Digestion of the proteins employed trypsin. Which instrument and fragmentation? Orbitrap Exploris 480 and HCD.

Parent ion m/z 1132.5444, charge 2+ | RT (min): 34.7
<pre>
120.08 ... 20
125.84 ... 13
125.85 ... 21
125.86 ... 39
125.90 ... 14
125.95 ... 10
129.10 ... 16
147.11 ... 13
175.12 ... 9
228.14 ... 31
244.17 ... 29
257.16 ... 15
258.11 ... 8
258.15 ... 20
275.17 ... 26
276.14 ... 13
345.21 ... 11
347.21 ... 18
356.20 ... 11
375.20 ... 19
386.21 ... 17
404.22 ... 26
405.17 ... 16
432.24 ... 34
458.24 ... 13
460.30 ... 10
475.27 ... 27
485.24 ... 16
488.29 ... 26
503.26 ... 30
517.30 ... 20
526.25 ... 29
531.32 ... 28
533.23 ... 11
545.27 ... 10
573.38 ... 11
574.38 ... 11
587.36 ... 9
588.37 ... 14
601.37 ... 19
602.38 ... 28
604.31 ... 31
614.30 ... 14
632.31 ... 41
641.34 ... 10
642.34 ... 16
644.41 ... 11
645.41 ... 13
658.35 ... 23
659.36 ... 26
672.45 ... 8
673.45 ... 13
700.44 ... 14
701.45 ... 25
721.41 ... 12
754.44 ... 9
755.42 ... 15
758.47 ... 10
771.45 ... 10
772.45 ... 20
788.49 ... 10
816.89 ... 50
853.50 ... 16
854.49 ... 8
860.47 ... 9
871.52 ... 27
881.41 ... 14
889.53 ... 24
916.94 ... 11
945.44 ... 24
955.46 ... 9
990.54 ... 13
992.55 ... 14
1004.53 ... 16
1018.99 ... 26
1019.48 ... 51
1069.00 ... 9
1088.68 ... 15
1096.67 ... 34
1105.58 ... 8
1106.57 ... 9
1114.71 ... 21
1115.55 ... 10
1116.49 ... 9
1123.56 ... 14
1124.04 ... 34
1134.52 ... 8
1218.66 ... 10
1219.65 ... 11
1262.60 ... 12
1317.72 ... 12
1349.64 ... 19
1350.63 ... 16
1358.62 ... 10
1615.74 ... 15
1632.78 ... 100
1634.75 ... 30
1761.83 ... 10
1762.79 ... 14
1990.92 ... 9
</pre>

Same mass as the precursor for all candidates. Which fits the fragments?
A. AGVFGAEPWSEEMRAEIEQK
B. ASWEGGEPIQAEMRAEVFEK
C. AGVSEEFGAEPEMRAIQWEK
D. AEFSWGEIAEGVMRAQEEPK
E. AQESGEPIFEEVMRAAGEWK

Result: A, AGVFGAEPWSEEMRAEIEQK. Matched b and y ion counts: 17 for A, 1 for B, 3 for C, 4 for D and 1 for E.

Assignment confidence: almost certain, 99%
Explained peaks:
mz,ion
120.08,imm(F)
129.10,y1-H2O
147.11,y1
228.14,b3
257.16,y2-H2O
258.11,int GAE
258.15,y2-NH3
275.17,y2
276.14,int FGA
347.21,a4
375.20,b4
386.21,y3-H2O
475.27,a6
503.26,b6
517.30,y4
604.31,a7
614.30,b7-H2O
632.31,b7
816.89,y13^2+
881.41,y14^2+
916.94,y15^2+
945.44,y16^2+
1004.53,y8
1018.99,y17^2+
1019.48,y17^2+ 13C
1115.55,y9-H2O
1262.60,y10
1349.64,y11
1615.74,y13-NH3
1632.78,y13
1761.83,y14